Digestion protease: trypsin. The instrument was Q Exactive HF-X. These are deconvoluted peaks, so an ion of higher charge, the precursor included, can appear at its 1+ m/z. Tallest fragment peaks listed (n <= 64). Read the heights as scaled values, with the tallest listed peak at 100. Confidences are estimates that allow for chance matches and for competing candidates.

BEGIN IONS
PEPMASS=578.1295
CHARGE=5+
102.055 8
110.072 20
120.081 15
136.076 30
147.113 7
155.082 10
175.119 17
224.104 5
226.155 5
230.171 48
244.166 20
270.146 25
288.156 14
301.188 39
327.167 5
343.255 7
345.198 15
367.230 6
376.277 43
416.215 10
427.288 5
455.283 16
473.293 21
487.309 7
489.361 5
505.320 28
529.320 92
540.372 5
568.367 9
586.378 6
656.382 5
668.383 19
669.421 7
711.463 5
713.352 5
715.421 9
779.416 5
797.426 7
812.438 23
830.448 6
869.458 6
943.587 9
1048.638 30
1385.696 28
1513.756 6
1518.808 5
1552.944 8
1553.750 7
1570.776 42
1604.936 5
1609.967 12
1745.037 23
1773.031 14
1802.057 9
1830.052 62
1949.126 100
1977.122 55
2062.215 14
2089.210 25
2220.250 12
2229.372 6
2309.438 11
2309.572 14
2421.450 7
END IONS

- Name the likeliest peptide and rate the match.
  (tmt)-DPTTGK(tmt)HK(tmt)GYGFIEYEK(tmt) - near certain, 99%

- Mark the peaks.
  102.06 -> E immonium, 110.07 -> H immonium, 120.08 -> F immonium, 136.08 -> Y immonium, 230.17 -> intact tag, 345.20 -> b1, 376.28 -> y1, 487.31 -> y2-H2O, 505.32 -> y2, 668.38 -> y3, 779.42 -> y4-H2O, 797.43 -> y4, 1552.94 -> b8, 1609.97 -> b9, 1745.04 -> a10, 1773.03 -> b10, 1802.06 -> a11, 1830.05 -> b11, 1949.13 -> a12, 1977.12 -> b12

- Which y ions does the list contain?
  y1, y2, y3 and y4.

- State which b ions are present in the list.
  b1, b8, b9, b10, b11 and b12.

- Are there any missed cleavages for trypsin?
  Number missed: 2, directly after K6 and K8.

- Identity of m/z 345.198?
  The peak at m/z 345.198 comes from b1, that is, the first residue (D), charge 1+.